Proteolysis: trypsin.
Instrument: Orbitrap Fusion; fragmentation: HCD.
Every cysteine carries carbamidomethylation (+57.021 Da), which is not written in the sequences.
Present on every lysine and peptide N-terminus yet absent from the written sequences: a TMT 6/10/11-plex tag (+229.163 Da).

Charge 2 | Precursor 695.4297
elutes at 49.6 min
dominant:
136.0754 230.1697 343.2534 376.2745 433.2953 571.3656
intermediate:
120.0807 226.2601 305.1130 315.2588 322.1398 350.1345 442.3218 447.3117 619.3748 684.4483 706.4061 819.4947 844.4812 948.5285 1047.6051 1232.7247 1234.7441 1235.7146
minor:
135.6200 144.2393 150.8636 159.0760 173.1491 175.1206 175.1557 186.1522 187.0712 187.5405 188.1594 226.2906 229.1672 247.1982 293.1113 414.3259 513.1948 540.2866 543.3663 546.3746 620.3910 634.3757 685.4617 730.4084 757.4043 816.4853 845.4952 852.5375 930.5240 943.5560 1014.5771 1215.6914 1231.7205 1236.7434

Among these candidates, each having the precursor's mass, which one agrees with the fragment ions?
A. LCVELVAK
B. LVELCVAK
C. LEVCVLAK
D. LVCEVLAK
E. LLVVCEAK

B, peptide LVELCVAK.

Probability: 99%
Peaks accounted for:
m/z 230.1697: tag ion
m/z 315.2588: a1
m/z 343.2534: b1
m/z 376.2745: y1
m/z 414.3259: a2
m/z 442.3218: b2
m/z 447.3117: y2
m/z 543.3663: a3
m/z 546.3746: y3
m/z 571.3656: b3
m/z 684.4483: b4
m/z 706.4061: y4
m/z 816.4853: a5
m/z 819.4947: y5
m/z 844.4812: b5
m/z 930.5240: y6-H2O
m/z 943.5560: b6
m/z 948.5285: y6
m/z 1014.5771: b7
m/z 1047.6051: y7